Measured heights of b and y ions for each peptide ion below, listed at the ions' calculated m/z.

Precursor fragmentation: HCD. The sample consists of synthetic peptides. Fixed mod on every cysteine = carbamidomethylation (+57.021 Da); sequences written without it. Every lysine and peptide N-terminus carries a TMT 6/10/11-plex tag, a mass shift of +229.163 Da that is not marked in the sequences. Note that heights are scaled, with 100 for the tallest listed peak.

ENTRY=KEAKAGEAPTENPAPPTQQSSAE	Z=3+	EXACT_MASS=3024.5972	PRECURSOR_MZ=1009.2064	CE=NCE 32
mass Height Ion
148.060 2 y1
219.098 3 y2
393.162 1 y4
521.220 3 y5
572.886 2 b4++
587.428 2 b1
608.405 2 b5++
636.916 1 b6++
649.279 2 y6
701.437 10 b7++
716.471 2 b2
736.956 15 b8++
836.006 5 b10++
847.379 4 y8
900.527 19 b11++
944.432 70 y9
957.549 61 b12++
1006.075 18 b13++
1041.594 100 b14++
1090.120 1 b15++
1112.522 2 y11
1189.170 1 b17++
1253.199 1 b18++
1401.867 1 b7
1472.904 2 b8
//

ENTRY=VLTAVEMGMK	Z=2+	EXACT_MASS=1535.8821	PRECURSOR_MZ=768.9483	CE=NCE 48
mass Height Ion
329.239 100 b1
376.276 27 y1
442.323 41 b2
507.316 7 y2
543.370 35 b3
564.338 12 y3
614.407 23 b4
695.378 8 y4
713.476 8 b5
824.421 4 y5
842.518 7 b6
923.489 2 y6
994.526 1 y7
//

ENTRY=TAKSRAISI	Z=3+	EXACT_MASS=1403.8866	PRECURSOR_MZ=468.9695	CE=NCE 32
mass Height Ion
132.102 32 y1
219.134 100 y2
331.218 11 b1
380.260 46 b3++
423.776 22 b4++
501.827 11 b5++
502.327 14 y7++
537.345 5 b6++
537.845 32 y8++
559.356 8 y5
593.887 8 b7++
637.403 8 b8++
//

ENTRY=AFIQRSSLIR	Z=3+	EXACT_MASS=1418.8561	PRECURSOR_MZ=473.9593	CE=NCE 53
mass Height Ion
175.119 67 y1
288.203 9 y2
301.207 100 b1
401.287 5 y3
423.263 5 b5++
448.276 62 b2
466.779 2 b6++
488.319 6 y4
510.295 2 b7++
561.360 12 b3
575.351 9 y5
689.418 5 b4
//

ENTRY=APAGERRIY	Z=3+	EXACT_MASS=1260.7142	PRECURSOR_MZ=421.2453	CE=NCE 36
mass Height Ion
182.081 10 y1
301.207 100 b1
304.187 8 y4++
397.219 2 y6++
398.260 3 b2
406.235 2 b6++
432.738 1 y7++
451.266 7 y3
469.297 11 b3
481.264 18 y8++
484.285 3 b7++
526.319 14 b4
607.367 1 y4
655.361 7 b5
811.462 2 b6
961.521 2 y8
//

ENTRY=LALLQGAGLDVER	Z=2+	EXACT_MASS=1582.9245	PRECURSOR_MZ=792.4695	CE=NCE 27
mass Height Ion
175.119 50 y1
304.162 5 y2
343.254 56 b1
403.230 100 y3
414.291 42 b2
518.257 8 y4
527.375 48 b3
631.341 3 y5
640.460 44 b4
688.362 12 y6
759.400 8 y7
768.518 36 b5
816.421 31 y8
825.540 9 b6
896.577 13 b7
944.480 25 y9
953.598 6 b8
1057.564 25 y10
1066.682 7 b9
1170.648 18 y11
1181.709 41 b10
1241.685 31 y12
1409.820 16 b12
//